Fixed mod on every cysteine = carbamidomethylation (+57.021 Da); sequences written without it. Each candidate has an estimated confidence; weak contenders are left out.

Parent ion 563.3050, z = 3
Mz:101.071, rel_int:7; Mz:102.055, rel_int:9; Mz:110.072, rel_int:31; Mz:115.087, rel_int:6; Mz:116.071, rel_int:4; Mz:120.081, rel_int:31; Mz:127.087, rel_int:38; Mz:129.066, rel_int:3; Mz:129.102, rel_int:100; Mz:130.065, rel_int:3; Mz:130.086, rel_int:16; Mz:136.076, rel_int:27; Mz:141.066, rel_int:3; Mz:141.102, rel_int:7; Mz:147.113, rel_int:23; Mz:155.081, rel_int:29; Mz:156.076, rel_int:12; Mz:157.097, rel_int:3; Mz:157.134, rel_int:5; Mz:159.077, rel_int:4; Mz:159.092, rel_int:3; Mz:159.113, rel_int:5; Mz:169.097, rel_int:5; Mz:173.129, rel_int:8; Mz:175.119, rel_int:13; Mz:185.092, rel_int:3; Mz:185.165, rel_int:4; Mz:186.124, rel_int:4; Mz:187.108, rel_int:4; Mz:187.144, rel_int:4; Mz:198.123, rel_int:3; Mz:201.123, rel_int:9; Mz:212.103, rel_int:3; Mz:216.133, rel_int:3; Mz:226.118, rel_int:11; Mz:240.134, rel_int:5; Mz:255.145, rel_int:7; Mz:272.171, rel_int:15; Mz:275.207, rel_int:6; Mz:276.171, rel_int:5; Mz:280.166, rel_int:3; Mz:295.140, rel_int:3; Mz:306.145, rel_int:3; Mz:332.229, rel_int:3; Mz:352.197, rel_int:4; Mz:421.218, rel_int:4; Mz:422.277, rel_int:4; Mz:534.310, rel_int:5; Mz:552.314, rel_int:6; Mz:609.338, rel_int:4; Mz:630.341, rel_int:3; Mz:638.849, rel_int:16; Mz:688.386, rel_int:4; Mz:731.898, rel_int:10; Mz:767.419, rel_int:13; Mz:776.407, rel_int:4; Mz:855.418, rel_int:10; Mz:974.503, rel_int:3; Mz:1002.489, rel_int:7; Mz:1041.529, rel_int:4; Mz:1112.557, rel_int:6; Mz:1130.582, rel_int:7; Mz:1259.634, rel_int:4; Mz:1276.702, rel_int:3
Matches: {"GPASVPLRTEEEFKK": "high"}
PTMs: none
Bond coverage: 7 of 14
Source protein: Protein disulfide-isomerase A3 (PDIA3, P30101)
Residues: 133-147
Organism: Homo sapiens
Measured neutral mass: 1686.893 Da
Order taken from the database: G1-P2, P6-E12
Peak labels: 129.102 = y1-H2O+, 127.087 = a2+, 120.081 = immonium F, 155.081 = b2+, 147.113 = y1+, 638.849 = y10++, 130.086 = y1-NH3+, 767.419 = y13++, 226.118 = b3+, 731.898 = y12++, 102.055 = immonium E, 275.207 = y2+, 422.277 = y3+, 688.386 = y11++, 295.140 = b4-H2O+, 630.341 = y10-NH3++, 198.123 = a3+, 1276.702 = y10+

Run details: The analysed material came from Homo sapiens. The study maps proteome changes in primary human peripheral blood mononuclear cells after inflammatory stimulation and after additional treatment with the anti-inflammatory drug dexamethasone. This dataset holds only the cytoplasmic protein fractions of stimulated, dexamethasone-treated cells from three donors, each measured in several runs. Sample details: material: peripheral blood mononuclear cells; treatment: inflammatory stimulation plus dexamethasone; extract: cytoplasmic proteins. Fragmentation method: HCD.